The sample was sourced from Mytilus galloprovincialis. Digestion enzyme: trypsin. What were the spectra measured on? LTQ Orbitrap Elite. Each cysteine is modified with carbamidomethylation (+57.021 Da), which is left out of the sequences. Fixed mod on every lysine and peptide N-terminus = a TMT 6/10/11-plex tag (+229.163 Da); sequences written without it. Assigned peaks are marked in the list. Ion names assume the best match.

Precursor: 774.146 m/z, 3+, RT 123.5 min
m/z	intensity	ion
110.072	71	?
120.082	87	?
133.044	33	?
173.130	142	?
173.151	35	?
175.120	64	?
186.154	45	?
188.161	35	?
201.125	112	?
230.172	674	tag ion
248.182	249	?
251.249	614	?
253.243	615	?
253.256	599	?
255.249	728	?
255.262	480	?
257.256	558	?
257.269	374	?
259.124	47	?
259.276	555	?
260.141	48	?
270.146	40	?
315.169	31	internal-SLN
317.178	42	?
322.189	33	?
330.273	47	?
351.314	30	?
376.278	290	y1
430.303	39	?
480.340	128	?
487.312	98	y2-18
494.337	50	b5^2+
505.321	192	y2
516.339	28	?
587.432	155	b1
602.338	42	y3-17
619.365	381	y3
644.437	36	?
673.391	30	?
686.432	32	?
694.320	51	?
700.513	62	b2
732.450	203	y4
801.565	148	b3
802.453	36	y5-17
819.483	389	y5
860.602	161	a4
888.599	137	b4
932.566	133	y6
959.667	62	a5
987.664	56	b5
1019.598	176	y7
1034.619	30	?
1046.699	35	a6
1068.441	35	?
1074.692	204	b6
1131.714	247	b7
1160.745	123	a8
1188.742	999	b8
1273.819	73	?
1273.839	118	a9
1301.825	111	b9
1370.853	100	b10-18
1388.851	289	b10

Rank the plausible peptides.
KLTSVSGGISLSLNEK
How sure: 99%
Close rivals: none close

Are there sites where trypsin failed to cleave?
1 missed, following K1.